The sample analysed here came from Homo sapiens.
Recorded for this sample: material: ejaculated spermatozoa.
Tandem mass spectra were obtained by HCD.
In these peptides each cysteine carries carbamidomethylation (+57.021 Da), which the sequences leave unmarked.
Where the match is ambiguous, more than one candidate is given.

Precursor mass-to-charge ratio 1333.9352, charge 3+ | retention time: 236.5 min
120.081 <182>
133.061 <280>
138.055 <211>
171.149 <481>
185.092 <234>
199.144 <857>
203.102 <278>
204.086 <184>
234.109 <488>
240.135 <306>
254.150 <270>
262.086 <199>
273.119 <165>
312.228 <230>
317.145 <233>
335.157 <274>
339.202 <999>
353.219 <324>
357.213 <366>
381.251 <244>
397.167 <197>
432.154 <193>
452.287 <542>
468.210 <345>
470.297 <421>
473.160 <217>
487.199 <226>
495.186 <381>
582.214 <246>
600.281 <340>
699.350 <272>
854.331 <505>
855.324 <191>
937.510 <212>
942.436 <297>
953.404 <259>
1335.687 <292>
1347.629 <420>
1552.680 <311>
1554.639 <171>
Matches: {"VVISAPSPDAPMFVMGVNENDYNPGSMNIVSNASCTTN": "strong, 90%"}
PTMs: only the fixed ones | Elemental formula: C168H263N45O60S4 | Calculated mass: 3998.7795 Da | Mass error: +1.1 ppm | Source protein: Glyceraldehyde-3-phosphate dehydrogenase, testis-specific (GAPDHS, O14556) | Protein's organism: Homo sapiens | Observed mass: 3998.784 Da | Order not fixed by the main ion series: S4-A5, P6-N23, P24-I29, S31-A33
Fragment assignments:
| m/z | ion |
|---|---|
| 199.144 | b2 |
| 452.287 | b5-H2O |
| 854.331 | y8 |
| 234.109 | y2 |
| 171.149 | a2 |
| 470.297 | b5 |
| 495.186 | y4 |
| 468.210 | internal PSPDA |
| 600.281 | internal PGSMNI |
| 1552.680 | y15 |
| 133.061 | y1 |
| 203.102 | internal TT |
| 335.157 | y3 |
| 953.404 | y9 |
| 582.214 | y5 |
| 381.251 | b4-H2O |
| 185.092 | internal PS |
| 317.145 | y3-H2O |
| 312.228 | b3 |
| 487.199 | internal PGSMN |
| 473.160 | internal NEND |
| 262.086 | internal CT |
| 120.081 | imm. F |
| 273.119 | internal SNA |